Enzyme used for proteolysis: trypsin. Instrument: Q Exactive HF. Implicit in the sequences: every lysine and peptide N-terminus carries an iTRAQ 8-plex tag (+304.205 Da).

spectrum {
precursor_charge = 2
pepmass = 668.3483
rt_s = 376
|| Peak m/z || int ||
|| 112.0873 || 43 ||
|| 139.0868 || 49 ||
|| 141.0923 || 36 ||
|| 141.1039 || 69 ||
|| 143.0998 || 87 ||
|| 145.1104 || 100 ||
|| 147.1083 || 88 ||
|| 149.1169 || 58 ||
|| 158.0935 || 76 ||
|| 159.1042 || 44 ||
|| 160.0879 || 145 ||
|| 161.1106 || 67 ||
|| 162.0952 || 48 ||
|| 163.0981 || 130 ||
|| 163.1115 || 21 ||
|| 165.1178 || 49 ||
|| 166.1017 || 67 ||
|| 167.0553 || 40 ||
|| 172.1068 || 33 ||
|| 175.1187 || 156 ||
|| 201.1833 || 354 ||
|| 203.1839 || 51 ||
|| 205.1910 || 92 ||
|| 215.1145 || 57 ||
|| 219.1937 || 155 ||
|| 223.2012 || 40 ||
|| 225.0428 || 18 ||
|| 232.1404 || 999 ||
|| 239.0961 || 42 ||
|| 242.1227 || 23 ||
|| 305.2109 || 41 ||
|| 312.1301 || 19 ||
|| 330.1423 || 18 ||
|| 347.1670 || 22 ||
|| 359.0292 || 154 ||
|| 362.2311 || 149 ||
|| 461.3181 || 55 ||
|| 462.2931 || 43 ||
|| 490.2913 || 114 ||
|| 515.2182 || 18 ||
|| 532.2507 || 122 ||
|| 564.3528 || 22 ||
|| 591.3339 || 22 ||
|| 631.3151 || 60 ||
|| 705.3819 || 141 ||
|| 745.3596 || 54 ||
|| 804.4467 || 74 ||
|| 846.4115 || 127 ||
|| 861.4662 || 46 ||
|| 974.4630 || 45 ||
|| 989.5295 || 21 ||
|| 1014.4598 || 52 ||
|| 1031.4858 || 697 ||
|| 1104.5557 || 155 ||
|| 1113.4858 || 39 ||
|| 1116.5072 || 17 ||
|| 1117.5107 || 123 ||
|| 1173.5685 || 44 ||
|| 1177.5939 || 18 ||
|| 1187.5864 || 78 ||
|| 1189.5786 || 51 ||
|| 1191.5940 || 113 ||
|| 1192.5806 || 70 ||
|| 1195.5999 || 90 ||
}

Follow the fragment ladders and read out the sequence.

The neutral mass of the precursor (m/z 668.3483, 2+) is 1334.682 Da.

Series: y; read from: C-terminus; start: water plus a proton (19.018):
y1 175.1187: +156.1009 = R
y2 232.1404: +57.0217 = G
y3 347.1670: +115.0266 = D
y5 532.2507: +185.0837 = a gap that fits A + N, or G + Q (order open)
y6 631.3151: +99.0644 = V
y7 745.3596: +114.0445 = N
y8 846.4115: +101.0519 = T
y9 974.4630: +128.0515 = Q
Subtract the last y ion from the whole peptide (MH+): 361.23 = G with the terminal +304.21

The b series is read from the N-terminus and starts from a proton (1.007):
b1 362.2311: +361.2238 = G with the terminal +304.21
b2 490.2913: +128.0602 = Q
b3 591.3339: +101.0426 = T
b4 705.3819: +114.0480 = N
b5 804.4467: +99.0648 = V
b6 861.4662: +57.0195 = G
b7 989.5295: +128.0633 = Q
b8 1104.5557: +115.0262 = D
Going from the last b ion to the whole peptide (MH+ minus water): 213.12 = a gap that fits G + R, or N + V (order open)

Sequence matched: GQTNVGQDGR (theoretical mass 1334.685 Da).

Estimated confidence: 99%
Fragment ions:
112.0873: imm R-NH3
158.0935: y1-NH3
175.1187: y1
215.1145: y2-NH3
232.1404: y2
305.2109: whole tag
330.1423: y3-NH3
347.1670: y3
362.2311: b1
462.2931: a2
490.2913: b2
515.2182: y5-NH3
532.2507: y5
591.3339: b3
631.3151: y6
705.3819: b4
745.3596: y7
804.4467: b5
846.4115: y8
861.4662: b6
974.4630: y9
989.5295: b7
1104.5557: b8